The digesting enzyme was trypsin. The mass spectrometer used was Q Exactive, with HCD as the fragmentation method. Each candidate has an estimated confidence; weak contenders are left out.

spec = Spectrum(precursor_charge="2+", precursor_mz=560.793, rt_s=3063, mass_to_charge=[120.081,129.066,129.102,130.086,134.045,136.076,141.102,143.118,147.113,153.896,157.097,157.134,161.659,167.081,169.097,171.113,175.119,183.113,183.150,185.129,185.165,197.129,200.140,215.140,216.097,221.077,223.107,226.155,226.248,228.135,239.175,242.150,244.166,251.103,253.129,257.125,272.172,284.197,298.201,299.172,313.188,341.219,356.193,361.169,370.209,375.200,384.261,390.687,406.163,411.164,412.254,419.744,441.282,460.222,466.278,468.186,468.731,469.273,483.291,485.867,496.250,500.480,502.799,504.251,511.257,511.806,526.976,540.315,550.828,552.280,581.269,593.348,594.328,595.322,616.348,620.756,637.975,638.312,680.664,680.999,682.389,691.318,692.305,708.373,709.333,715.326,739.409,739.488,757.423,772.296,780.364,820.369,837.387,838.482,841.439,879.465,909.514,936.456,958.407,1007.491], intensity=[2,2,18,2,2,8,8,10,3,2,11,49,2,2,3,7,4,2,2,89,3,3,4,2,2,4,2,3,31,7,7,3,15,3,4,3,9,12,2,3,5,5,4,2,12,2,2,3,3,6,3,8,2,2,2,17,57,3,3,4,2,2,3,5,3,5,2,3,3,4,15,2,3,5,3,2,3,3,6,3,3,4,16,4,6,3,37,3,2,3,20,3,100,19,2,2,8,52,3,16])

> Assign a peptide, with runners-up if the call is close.
LAVGAQIGS(+79.97)PK (confidence 99%)

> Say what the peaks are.
ion	m/z
int(GA)	129.066
y1-H2O	129.102
y1-NH3	130.086
int(AV-CO)	143.118
y1	147.113
int(VG)	157.097
a2	157.134
int(AV)	171.113
b2	185.129
y2-H2O	226.155
int(AVG)	228.135
y5-H3PO4(2+)	242.150
y2	244.166
int(GAQ)	257.125
b3	284.197
int(QIG)	299.172
y3-H3PO4	313.188
b4	341.219
int(VGAQ)	356.193
y4-H3PO4	370.209
a5	384.261
y7(2+)	390.687
y3	411.164
b5	412.254
y9-H3PO4(2+)	419.744
y9-NH3(2+)	460.222
y4	468.186
y9(2+)	468.731
y5-H3PO4	483.291
y10(2+)	504.251
p-H3PO4(2+)	511.806
b6	540.315
p-NH3(2+)	552.280
y5	581.269
y7-H3PO4	682.389
y6-H2O	691.318
y6-NH3	692.305
y6	709.333
y8-H3PO4	739.409
y7	780.364
y8	837.387
y9-H3PO4	838.482
y10-H3PO4	909.514
y9	936.456
y10	1007.491

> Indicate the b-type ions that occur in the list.
b2, b3, b4, b5 and b6.

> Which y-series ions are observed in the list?
y1, y2, y3, y4, y5, y6, y7, y8, y9 and y10.

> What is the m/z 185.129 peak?
You are looking at b2 at m/z 185.129, which corresponds to the first 2 residues (LA), charge 1+.